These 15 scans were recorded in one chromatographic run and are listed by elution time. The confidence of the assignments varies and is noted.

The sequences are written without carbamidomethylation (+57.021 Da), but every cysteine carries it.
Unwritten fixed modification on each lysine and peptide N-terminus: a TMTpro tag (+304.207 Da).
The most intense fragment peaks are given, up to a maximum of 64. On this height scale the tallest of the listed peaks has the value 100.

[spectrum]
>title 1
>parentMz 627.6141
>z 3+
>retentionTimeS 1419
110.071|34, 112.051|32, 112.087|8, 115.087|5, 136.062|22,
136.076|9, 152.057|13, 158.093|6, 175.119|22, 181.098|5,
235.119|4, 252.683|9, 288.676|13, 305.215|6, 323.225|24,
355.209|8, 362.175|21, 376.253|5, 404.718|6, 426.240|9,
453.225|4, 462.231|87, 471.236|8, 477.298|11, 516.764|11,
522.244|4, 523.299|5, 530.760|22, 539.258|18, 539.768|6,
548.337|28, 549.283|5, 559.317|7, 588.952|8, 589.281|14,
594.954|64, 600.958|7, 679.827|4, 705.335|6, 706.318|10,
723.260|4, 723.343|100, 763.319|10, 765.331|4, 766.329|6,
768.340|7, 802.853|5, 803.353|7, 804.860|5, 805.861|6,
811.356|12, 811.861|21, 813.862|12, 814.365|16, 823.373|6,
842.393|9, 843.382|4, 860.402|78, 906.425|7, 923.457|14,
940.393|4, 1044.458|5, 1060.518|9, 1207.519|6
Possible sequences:
1. RDYS(+79.97)DHPSGGSYR (prob. 99%)
Calculated monoisotopic mass: 1879.8175 Da
Backbone bonds with an ion: 5 of 12
Peak labels:
mz,ion
110.071,H immonium
112.087,R-17 immonium
136.076,Y immonium
158.093,y(1)-17
175.119,y(1)
235.119,HP internal
288.676,b(2)^2
305.215,whole tag
362.175,y(7)^2
404.718,b(4)-98^2
462.231,b(5)-98^2
530.760,b(6)-98^2
539.258,y(5)
559.317,b(2)-17
594.954,prec-98^3
679.827,b(10)-98^2
705.335,y(7)-18
706.318,y(7)-17
723.343,y(7)
763.319,b(11)-18^2
842.393,y(8)-18
843.382,y(8)-17
860.402,y(8)
923.457,b(5)-98
1044.458,y(10)-98
1060.518,b(6)-98
1207.519,y(11)-98

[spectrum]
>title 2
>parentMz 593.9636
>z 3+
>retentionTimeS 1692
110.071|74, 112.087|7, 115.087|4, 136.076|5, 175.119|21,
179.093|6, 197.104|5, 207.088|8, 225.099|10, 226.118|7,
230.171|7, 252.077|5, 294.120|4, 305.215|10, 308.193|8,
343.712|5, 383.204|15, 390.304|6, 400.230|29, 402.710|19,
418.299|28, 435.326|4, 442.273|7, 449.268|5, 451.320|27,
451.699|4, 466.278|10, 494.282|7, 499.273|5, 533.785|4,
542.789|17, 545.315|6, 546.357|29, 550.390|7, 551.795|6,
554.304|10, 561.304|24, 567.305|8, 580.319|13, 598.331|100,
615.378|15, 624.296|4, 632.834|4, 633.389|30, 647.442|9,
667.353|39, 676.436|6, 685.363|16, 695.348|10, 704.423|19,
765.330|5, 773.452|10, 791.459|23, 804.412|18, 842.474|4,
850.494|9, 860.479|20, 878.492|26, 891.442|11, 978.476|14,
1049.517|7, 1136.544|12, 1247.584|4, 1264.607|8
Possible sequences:
1. LQSASSHS(+79.97)PTPQR (prob. 98%)
Calculated monoisotopic mass: 1778.8637 Da
Backbone bonds with an ion: 10 of 12
Peak labels:
mz,ion
110.071,H immonium
112.087,R-17 immonium
175.119,y(1)
197.104,SH-28 internal
207.088,SH-18 internal
225.099,SH internal
226.118,PQ internal
305.215,whole tag
383.204,y(3)-17
390.304,a(1)
400.230,y(3)
402.710,y(7)-98^2
418.299,b(1)
451.699,y(7)^2
499.273,b(7)-18^2
542.789,b(8)-98^2
546.357,b(2)
561.304,prec-98^3
580.319,y(5)-18
598.331,y(5)
615.378,b(3)-18
633.389,b(3)
667.353,y(6)-98
676.436,a(4)
704.423,b(4)
765.330,y(6)
773.452,b(5)-18
791.459,b(5)
804.412,y(7)-98
850.494,a(6)
860.479,b(6)-18
878.492,b(6)
891.442,y(8)-98
978.476,y(9)-98
1049.517,y(10)-98
1136.544,y(11)-98
1264.607,y(12)-98

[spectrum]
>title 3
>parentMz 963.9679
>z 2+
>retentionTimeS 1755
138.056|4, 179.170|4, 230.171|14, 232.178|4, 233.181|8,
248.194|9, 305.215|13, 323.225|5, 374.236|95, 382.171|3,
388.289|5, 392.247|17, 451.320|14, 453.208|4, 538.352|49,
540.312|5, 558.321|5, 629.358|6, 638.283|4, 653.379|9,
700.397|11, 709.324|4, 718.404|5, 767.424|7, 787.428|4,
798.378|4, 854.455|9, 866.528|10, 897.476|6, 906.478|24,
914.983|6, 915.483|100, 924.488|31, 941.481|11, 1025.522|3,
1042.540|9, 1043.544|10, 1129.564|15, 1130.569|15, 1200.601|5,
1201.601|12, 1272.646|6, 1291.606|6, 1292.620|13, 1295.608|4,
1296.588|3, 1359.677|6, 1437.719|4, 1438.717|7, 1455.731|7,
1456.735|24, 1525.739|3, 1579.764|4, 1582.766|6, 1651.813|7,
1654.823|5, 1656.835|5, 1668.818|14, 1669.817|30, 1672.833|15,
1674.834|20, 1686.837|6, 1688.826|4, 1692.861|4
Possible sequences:
1. S(+79.97)PSAASTSSNDSK (prob. 98%)
Calculated monoisotopic mass: 1925.9229 Da
Backbone bonds with an ion: 10 of 12
Peak labels:
mz,ion
305.215,whole tag
451.320,y(1)
538.352,y(2)
558.321,b(3)-98
629.358,b(4)-98
638.283,b(3)-18
653.379,y(3)
700.397,b(5)-98
709.324,b(4)-18
767.424,y(4)
787.428,b(6)-98
798.378,b(5)
854.455,y(5)
914.983,prec-98^2
941.481,y(6)
1025.522,y(7)-17
1042.540,y(7)
1043.544,y(7)+i
1129.564,y(8)
1130.569,y(8)+i
1200.601,y(9)
1291.606,b(11)-98
1437.719,y(12)-18
1438.717,y(12)-17
1455.731,y(12)

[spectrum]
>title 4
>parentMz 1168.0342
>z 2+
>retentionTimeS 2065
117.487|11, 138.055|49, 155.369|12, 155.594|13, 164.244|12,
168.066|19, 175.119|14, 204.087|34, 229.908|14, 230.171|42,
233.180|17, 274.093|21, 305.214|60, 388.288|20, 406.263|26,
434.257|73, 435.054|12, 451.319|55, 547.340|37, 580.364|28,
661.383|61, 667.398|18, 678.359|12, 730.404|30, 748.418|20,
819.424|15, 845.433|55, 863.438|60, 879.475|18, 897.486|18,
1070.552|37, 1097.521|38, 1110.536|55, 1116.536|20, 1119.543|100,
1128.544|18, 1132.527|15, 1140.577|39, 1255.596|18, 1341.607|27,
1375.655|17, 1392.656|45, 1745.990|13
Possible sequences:
1. ELNS(+79.97)N(+0.98)HDGADETSEK (prob. 90%)
Calculated monoisotopic mass: 2334.0510 Da
Backbone bonds with an ion: 10 of 14
Peak labels:
mz,ion
305.214,whole tag
406.263,a(1)
434.257,b(1)
451.319,y(1)
547.340,b(2)
580.364,y(2)
661.383,b(3)
667.398,y(3)
730.404,b(4)-98
845.433,b(5)-98
879.475,y(5)-18
897.486,y(5)
1097.521,b(7)-98
1140.577,y(8)
1255.596,y(9)
1392.656,y(10)

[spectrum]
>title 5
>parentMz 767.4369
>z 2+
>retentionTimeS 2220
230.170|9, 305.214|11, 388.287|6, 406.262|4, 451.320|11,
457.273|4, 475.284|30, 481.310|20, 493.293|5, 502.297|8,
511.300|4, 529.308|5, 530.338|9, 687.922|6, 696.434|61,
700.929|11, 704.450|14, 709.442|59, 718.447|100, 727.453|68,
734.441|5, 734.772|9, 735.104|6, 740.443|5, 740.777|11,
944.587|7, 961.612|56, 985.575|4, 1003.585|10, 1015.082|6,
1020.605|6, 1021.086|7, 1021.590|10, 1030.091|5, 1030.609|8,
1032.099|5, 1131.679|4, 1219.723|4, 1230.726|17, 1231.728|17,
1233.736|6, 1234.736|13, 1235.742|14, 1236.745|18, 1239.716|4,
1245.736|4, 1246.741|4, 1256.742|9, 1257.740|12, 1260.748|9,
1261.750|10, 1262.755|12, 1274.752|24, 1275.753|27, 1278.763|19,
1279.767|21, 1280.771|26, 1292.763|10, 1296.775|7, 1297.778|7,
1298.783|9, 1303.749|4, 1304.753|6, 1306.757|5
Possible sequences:
1. TS(+79.97)PGSLRK (prob. 25%)
Peak labels:
mz,ion
305.214,whole tag
406.262,b(1)
451.320,y(1)
475.284,b(2)-98
481.310,y(6)^2
493.293,b(7)-98^2
511.300,PGSLR internal
718.447,prec-98^2
944.587,y(6)-17
961.612,y(6)
985.575,b(7)-98

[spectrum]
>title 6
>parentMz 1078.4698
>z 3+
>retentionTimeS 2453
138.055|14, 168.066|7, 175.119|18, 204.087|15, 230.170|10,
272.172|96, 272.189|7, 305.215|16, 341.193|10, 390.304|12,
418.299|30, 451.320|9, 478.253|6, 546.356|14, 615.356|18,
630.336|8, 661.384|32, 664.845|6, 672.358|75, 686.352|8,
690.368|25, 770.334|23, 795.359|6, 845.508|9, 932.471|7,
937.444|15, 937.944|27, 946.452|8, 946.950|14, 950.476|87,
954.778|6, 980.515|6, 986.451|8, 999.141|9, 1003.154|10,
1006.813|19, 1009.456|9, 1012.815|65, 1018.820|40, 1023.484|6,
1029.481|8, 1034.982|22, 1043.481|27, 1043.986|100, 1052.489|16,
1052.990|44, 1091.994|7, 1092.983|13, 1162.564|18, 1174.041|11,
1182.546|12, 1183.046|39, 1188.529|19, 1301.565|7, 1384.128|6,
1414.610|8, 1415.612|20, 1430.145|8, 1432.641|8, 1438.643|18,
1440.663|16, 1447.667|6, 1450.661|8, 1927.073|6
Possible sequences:
1. LQDSSDPDTGSEEEGSSRLS(+79.97)PPHS(+79.97)PR isolated at M+2 (prob. 55%)
2. LQDSSDPDTGS(+79.97)EEEGSSRLSPPHS(+79.97)PR isolated at M+2 (prob. 15%)
3. LQDSSDPDT(+79.97)GSEEEGSSRLSPPHS(+79.97)PR isolated at M+2 (prob. 5%)
Too few site-determining ions to place the modification firmly.
Peak labels, taking the likeliest candidate:
mz,ion
175.119,y(1)
272.172,y(2)
305.215,whole tag
341.193,y(3)-98
390.304,a(1)
418.299,b(1)
478.253,y(4)-98
546.356,b(2)
661.384,b(3)
672.358,y(6)-98
770.334,y(6)
932.471,b(6)-18
950.476,b(6)
1162.564,b(8)
1182.546,b(20)-98^2
1183.046,b(20)-98^2+i

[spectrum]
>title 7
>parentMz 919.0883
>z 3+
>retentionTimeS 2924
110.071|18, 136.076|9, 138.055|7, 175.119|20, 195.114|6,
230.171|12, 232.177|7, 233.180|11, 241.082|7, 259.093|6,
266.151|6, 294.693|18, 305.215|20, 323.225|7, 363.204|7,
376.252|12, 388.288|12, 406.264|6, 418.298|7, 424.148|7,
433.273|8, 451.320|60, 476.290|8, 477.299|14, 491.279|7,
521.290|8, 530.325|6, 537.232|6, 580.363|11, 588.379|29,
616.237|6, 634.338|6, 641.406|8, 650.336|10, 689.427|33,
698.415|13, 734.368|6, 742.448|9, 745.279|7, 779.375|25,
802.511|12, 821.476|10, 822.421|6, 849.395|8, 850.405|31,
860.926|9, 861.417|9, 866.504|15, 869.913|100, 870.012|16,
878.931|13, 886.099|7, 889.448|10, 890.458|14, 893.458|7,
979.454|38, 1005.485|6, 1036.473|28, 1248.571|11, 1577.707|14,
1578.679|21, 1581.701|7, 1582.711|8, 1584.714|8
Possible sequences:
1. TDEEAEGPYS(+79.97)DNEMLTHK isolated at M+1 (prob. 70%)
2. TDEEAEGPY(+79.97)SDNEMLTHK isolated at M+1 (prob. 25%)
Too few site-determining ions to place the modification firmly.
Peak labels, taking the likeliest candidate:
mz,ion
110.071,H immonium
136.076,Y immonium
294.693,y(2)^2
305.215,whole tag
406.264,b(1)
451.320,y(1)
521.290,b(2)
588.379,y(2)
650.336,b(3)
689.427,y(3)
779.375,b(4)
802.511,y(4)
822.421,a(5)
850.405,b(5)
886.099,prec-98^3
979.454,b(6)
1036.473,b(7)

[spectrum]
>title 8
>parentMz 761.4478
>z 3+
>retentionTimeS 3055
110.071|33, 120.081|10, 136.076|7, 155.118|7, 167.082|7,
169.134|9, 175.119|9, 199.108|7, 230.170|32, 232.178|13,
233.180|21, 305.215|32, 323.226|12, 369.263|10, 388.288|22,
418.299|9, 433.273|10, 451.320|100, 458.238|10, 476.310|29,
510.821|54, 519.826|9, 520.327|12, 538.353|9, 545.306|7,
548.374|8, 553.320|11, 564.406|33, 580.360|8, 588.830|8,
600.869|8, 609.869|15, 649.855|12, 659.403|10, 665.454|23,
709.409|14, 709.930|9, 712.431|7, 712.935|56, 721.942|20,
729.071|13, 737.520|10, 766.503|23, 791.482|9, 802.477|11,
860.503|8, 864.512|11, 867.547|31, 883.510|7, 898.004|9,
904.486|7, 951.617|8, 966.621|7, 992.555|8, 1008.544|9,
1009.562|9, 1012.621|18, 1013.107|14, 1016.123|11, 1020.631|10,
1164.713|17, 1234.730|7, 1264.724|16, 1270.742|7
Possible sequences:
1. KVDS(+79.97)PTVTTTLK (prob. 98%)
Calculated monoisotopic mass: 2281.3116 Da
Backbone bonds with an ion: 9 of 11
Peak labels:
mz,ion
305.215,whole tag
369.263,b(1)^2
451.320,y(1)
476.310,b(3)^2
510.821,b(4)-98^2
564.406,y(2)
609.869,b(6)-98^2
649.855,b(6)-18^2
659.403,b(7)-98^2
665.454,y(3)
709.930,b(8)-98^2
737.520,b(1)
766.503,y(4)
867.547,y(5)
951.617,b(3)
966.621,y(6)
1020.631,b(4)-98
1164.713,y(8)

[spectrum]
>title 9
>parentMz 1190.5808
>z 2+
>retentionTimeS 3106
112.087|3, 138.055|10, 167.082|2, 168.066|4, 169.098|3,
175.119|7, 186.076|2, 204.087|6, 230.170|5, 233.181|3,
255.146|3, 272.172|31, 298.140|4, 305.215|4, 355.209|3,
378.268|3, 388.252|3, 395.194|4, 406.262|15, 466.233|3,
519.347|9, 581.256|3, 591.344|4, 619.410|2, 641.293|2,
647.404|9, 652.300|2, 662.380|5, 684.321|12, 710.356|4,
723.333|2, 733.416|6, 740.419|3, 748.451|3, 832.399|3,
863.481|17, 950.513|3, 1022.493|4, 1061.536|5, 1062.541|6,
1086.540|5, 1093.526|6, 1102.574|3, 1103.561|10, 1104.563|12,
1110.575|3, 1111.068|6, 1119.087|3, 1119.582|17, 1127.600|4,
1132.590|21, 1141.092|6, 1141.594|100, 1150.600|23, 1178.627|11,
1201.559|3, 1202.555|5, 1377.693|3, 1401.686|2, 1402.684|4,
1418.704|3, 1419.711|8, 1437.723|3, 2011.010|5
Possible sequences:
1. TLQTDSIDSFETQRT(+79.97)PR isolated at M+1 (prob. 95%)
Calculated monoisotopic mass: 2378.1440 Da
Backbone bonds with an ion: 9 of 16
Peak labels:
mz,ion
112.087,R-17 immonium
175.119,y(1)
255.146,y(2)-17
272.172,y(2)
305.215,whole tag
355.209,y(3)-98
378.268,a(1)
406.262,b(1)
519.347,b(2)
619.410,a(3)
647.404,b(3)
740.419,y(6)-98
748.451,b(4)
863.481,b(5)
950.513,b(6)
1103.561,y(9)-98
1104.563,y(9)-98+i
1141.092,prec-98^2
1141.594,prec-98^2+i
1178.627,b(8)
1418.704,y(12)-98
1419.711,y(12)-98+i

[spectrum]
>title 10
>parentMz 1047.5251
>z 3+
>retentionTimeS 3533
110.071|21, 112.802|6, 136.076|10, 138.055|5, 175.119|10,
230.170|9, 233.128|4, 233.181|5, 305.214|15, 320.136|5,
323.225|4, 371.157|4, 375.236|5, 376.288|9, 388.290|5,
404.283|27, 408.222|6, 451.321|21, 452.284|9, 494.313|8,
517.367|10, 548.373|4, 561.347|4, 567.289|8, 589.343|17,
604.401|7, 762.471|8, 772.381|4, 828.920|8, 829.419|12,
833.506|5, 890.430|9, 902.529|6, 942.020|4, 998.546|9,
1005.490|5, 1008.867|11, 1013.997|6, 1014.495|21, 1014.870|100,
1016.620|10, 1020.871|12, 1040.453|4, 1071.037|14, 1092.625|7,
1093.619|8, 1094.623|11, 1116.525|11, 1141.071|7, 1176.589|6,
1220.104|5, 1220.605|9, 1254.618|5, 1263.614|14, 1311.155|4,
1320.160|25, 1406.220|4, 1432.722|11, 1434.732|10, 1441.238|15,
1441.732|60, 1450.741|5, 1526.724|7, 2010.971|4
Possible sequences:
1. VLSSAAS(+79.97)LPGSELPSSRPEGSQGGELSR isolated at M+1 (prob. 85%)
Calculated monoisotopic mass: 3138.5519 Da
Backbone bonds with an ion: 12 of 27
Peak labels:
mz,ion
175.119,y(1)
305.214,whole tag
375.236,y(3)
376.288,a(1)
404.283,b(1)
517.367,b(2)
604.401,b(3)
762.471,b(5)
772.381,y(15)^2
828.920,y(16)^2
829.419,y(16)^2+i
833.506,b(6)
890.430,y(9)
902.529,b(7)-98
1005.490,y(20)-17^2
1013.997,y(20)^2
1014.495,y(20)^2+i
1116.525,y(11)
1254.618,y(12)-18
1526.724,y(15)-17

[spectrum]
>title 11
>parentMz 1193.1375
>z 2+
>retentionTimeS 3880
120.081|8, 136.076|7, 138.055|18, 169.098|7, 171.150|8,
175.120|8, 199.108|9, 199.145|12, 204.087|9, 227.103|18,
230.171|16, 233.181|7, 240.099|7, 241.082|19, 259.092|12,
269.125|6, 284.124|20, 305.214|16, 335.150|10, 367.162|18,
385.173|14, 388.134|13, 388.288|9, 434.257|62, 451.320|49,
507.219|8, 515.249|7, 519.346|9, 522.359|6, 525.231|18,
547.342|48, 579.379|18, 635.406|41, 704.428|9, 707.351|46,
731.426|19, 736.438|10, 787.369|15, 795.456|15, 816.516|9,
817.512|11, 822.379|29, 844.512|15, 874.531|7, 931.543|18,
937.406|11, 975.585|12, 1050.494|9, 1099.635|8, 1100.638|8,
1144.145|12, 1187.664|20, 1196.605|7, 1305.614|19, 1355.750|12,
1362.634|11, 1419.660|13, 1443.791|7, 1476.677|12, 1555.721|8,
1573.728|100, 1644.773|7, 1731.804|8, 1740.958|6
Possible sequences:
1. ELPSLSPAPDTGLS(+79.97)PSK isolated at M+1 (prob. 98%)
Calculated monoisotopic mass: 2383.2533 Da
Backbone bonds with an ion: 8 of 16
Peak labels:
mz,ion
284.124,APD internal
305.214,whole tag
385.173,APDT internal
434.257,b(1)
451.320,y(1)
519.346,a(2)
547.342,b(2)
635.406,y(3)
704.428,y(4)-98
731.426,b(4)
816.516,a(5)
817.512,y(5)-98
844.512,b(5)
874.531,y(6)-98
931.543,b(6)
975.585,y(7)-98
1099.635,b(8)
1100.638,b(8)+i
1187.664,y(9)-98
1355.750,y(11)-98

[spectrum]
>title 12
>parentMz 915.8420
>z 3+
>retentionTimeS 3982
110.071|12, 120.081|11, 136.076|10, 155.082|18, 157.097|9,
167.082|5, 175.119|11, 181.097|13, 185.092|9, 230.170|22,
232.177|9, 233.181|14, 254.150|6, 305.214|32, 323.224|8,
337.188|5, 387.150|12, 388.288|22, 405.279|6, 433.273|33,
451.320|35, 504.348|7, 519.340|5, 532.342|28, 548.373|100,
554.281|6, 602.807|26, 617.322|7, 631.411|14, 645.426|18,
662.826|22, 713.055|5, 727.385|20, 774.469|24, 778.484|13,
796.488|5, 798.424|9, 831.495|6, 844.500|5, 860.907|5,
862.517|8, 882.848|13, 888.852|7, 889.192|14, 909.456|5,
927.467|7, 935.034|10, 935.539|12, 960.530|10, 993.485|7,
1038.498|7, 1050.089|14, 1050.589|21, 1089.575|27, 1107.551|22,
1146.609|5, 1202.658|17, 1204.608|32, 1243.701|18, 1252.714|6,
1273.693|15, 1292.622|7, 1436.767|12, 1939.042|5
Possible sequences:
1. QVLEGEEIAYKFT(+79.97)PK isolated at M+1 (prob. 99%)
Calculated monoisotopic mass: 2743.5019 Da
Backbone bonds with an ion: 13 of 14
Peak labels:
mz,ion
120.081,F immonium
136.076,Y immonium
305.214,whole tag
405.279,a(1)
433.273,b(1)
451.320,y(1)
504.348,a(2)
532.342,b(2)
548.373,y(2)
631.411,y(3)-98
645.426,b(3)
774.469,b(4)
778.484,y(4)-98
831.495,b(5)
882.848,prec-98^3
935.034,b(11)^2
935.539,b(11)^2+i
960.530,b(6)
1050.089,b(13)-98^2
1050.589,b(13)-98^2+i
1089.575,b(7)
1202.658,b(8)
1273.693,b(9)
1436.767,b(10)

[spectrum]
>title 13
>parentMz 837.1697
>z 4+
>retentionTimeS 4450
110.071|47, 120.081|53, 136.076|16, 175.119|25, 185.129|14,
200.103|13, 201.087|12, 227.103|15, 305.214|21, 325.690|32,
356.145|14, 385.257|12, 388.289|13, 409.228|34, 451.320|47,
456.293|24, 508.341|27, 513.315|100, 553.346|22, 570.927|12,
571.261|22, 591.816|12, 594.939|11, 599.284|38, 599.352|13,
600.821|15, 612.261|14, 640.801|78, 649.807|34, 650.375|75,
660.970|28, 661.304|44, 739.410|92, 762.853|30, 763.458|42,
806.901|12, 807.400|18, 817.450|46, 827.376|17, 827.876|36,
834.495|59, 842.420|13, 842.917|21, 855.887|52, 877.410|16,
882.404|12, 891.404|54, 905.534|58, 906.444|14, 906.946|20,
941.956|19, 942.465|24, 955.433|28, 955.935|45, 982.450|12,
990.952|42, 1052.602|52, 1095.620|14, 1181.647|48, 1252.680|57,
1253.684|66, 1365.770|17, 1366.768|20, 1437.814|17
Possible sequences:
1. AERSS(+79.97)PGQTPEEGAQALAEFAALHGPALR (prob. 85%)
2. AERS(+79.97)SPGQTPEEGAQALAEFAALHGPALR (prob. 15%)
Too few site-determining ions to place the modification firmly.
Calculated monoisotopic mass: 3344.6475 Da
Backbone bonds with an ion: 18 of 28
Peak labels, taking the likeliest candidate:
mz,ion
110.071,H immonium
120.081,F immonium
175.119,y(1)
185.129,AL internal
200.103,AQ internal
201.087,AE internal
227.103,PE internal
305.214,whole tag
325.690,y(6)^2
356.145,PEE internal
409.228,b(5)-98^2
456.293,y(4)
513.315,y(5)
599.284,b(8)^2
600.821,b(9)-98^2
612.261,PEEGAQ internal
640.801,b(9)-18^2
649.807,b(9)^2
650.375,y(6)
762.853,b(11)^2
763.458,y(7)
806.901,b(13)-98^2
807.400,b(13)-98^2+i
817.450,b(5)-98
827.376,b(12)^2
834.495,y(8)
842.420,b(14)-98^2
842.917,b(14)-98^2+i
855.887,b(13)^2
882.404,b(14)-18^2
891.404,b(14)^2
905.534,y(9)
906.444,b(15)-98^2
906.946,b(15)-98^2+i
955.433,b(15)^2
955.935,b(15)^2+i
990.952,b(16)^2
1052.602,y(10)
1181.647,y(11)
1252.680,y(12)
1253.684,y(12)+i
1365.770,y(13)
1366.768,y(13)+i

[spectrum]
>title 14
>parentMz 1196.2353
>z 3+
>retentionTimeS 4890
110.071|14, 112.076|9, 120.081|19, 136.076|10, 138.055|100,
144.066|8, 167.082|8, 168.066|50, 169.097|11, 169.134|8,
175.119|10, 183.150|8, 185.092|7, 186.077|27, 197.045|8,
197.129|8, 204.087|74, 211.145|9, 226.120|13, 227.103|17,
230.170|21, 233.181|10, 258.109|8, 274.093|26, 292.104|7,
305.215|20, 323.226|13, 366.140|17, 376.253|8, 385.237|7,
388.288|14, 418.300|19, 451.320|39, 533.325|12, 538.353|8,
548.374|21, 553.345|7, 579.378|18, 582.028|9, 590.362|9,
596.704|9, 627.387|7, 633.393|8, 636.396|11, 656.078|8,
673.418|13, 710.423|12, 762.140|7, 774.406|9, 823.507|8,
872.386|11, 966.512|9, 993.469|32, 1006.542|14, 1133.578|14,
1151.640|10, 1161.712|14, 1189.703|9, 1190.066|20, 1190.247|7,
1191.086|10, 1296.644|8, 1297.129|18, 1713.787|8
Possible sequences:
1. LDETDDPDDYGDRESGCSFVLALMQK isolated at M+2 (prob. 90%)
Calculated monoisotopic mass: 3583.6944 Da
Backbone bonds with an ion: 8 of 25
Peak labels:
mz,ion
120.081,F immonium
136.076,Y immonium
305.215,whole tag
418.300,b(1)
451.320,y(1)
533.325,b(2)
579.378,y(2)
627.387,y(8)^2
710.423,y(3)
823.507,y(4)
993.469,b(6)
1296.644,y(20)^2

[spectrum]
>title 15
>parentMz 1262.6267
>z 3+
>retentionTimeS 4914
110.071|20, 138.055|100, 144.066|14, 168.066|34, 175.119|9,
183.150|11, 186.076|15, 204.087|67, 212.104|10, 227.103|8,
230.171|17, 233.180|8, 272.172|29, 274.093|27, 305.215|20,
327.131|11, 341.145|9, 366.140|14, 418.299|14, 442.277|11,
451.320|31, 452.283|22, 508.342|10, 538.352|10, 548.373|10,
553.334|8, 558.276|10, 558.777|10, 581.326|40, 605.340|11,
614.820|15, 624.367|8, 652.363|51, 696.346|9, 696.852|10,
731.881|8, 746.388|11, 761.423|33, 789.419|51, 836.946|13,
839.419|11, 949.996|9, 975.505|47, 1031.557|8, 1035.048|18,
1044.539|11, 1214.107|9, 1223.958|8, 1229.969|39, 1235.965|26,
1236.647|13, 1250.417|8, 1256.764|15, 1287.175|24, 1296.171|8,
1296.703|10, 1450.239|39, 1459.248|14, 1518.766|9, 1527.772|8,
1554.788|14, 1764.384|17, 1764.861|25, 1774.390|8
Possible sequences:
1. FEAHPNDLYVEGLPEN(+0.98)IPFRS(+79.97)PSWYGIPR (prob. 45%)
2. FEAHPNDLYVEGLPENIPFRS(+79.97)PSWYGIPR isolated at M+1 (prob. 40%)
A deamidated peptide is hard to tell from a heavier isotope of the unmodified one.
Peak labels, taking the likeliest candidate:
mz,ion
110.071,H immonium
175.119,y(1)
212.104,PN internal
227.103,PE internal
272.172,y(2)
305.215,whole tag
327.131,PND internal
442.277,y(4)
452.283,b(1)
553.334,a(2)
558.276,b(7)^2
558.777,b(7)^2+i
581.326,b(2)
605.340,y(5)
614.820,b(8)^2
624.367,a(3)
652.363,b(3)
696.346,b(9)^2
696.852,b(9)^2+i
761.423,a(4)
789.419,b(4)
975.505,y(8)
1287.175,y(22)-98^2
1518.766,y(26)-98^2

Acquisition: Species of origin: Homo sapiens. CSK lysis, reduction/alkylation, LysC/trypsin digestion, TMTpro 16plex labelling, pooling, high pH reversed-phase fractionation, Fe-NTA phosphopeptide enrichment; nanoLC on Aurora C18, 100 min gradient, Orbitrap Exploris 480 turboTMTpro, HCD. Recorded for this sample: strain: HEC-50B; material: cells; time: 12 days culture; extract: phosphopeptides (Fe-NTA enrichment); mixed conditions: wild type and MAPK14 knockout, 2D monolayer and 3D spheroid; fraction: 3. The peptides result from digestion with trypsin. Mass spectrometer Orbitrap Exploris 480, fragmentation HCD.